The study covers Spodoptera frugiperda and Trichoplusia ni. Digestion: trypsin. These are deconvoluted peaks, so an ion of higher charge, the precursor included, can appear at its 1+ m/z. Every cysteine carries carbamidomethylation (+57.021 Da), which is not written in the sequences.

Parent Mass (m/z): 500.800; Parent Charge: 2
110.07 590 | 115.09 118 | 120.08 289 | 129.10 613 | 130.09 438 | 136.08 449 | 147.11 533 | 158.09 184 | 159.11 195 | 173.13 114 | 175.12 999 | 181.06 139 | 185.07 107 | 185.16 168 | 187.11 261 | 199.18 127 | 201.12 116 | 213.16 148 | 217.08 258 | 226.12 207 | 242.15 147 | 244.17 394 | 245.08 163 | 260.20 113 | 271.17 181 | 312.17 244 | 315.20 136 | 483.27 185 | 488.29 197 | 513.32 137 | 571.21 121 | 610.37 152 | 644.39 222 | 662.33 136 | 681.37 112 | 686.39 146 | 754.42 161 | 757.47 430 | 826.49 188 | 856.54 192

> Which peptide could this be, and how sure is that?
GSVIRPPFK (99%)

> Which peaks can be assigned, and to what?
mz,ion
120.08,imm(F)
129.10,y1-H2O
130.09,y1-NH3
147.11,y1
226.12,b3-H2O
488.29,y4
513.32,b5
610.37,b6
644.39,y5
757.47,y6
856.54,y7

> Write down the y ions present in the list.
y1, y4, y5, y6 and y7.

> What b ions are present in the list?
b5 and b6.

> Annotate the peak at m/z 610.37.
The peak at m/z 610.37 is assigned to b6, which represents the first 6 residues (GSVIRP), charge 1+.